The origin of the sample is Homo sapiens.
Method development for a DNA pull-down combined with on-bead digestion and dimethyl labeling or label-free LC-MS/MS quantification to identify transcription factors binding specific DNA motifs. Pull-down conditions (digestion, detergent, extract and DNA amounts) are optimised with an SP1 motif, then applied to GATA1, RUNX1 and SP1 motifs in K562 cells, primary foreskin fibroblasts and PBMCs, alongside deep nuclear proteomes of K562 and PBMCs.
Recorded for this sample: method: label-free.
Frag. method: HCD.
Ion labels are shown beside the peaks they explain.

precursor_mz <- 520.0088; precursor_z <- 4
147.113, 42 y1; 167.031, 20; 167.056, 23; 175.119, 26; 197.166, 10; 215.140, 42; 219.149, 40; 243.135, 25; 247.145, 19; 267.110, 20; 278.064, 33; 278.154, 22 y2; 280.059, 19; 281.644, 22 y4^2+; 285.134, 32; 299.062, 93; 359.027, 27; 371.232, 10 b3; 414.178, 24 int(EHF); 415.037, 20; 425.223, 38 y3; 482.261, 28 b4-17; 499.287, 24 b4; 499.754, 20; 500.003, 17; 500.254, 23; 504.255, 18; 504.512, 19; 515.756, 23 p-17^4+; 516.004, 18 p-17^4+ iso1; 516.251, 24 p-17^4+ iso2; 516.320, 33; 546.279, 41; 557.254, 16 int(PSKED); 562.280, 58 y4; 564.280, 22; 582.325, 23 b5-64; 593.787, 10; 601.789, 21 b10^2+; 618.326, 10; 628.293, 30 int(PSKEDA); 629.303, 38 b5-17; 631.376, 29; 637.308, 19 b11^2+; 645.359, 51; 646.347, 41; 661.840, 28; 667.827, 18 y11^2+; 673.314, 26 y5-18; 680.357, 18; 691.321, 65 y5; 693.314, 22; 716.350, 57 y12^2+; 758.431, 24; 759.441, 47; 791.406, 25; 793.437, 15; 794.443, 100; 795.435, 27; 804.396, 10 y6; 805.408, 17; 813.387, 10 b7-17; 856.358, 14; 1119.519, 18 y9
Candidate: KLEQM(ox)PSKEDAIEHFMK
Match probability: 0.99
Modified residues: oxidation on M5 | Elemental formula: C90H145N23O29S2 | Matched intensity: 38% | Protein: Poly [ADP-ribose] polymerase 1 (PARP1, P09874) | Position in protein: 600-616 | Species: Homo sapiens | Order not fixed by the main ion series: K1-E3, S7-K8, E9-D10